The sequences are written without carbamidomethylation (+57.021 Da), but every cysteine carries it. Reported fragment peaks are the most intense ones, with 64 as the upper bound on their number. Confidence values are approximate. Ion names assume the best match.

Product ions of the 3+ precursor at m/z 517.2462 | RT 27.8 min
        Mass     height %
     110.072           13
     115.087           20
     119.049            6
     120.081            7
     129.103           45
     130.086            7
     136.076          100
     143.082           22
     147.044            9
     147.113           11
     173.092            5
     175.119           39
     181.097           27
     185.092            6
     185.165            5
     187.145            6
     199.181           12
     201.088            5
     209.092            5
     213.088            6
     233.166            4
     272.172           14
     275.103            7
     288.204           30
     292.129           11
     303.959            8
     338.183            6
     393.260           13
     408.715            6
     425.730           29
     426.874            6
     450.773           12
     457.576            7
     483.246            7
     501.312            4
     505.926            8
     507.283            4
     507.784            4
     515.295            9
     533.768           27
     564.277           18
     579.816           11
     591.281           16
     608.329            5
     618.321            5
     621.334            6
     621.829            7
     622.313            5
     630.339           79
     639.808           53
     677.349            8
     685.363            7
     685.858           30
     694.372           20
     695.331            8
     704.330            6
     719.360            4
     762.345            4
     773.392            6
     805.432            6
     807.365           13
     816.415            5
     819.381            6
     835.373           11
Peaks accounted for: y1 +R 175.119; y6++ 425.730; y7++ +D 483.246; y8++ +T 533.768; y9++ +D 591.281; y10++ +P 639.808; y10+++ 426.874; y11++ +E 704.330; b2 +AA 143.082; y11-H2O++ 695.331; a2 115.087; imm Y 136.076
Potential peptides:
* AAEPDTDYENLRR - 99%
PTMs: none | Molecular formula: C64H100N20O25 | Calculated monoisotopic mass: 1548.7168 Da | Error: -0.1 ppm | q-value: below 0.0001 | From protein: Ryanodine receptor 1 (Ryr1, E9PZQ0) | Location: 1326-1338 | Precursor neutral mass: 1548.717 Da

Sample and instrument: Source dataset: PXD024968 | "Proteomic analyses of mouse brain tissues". The specimen is from Mus musculus. enzyme=trypsin. Fragmentation was carried out by HCD, with Q Exactive HF as the instrument.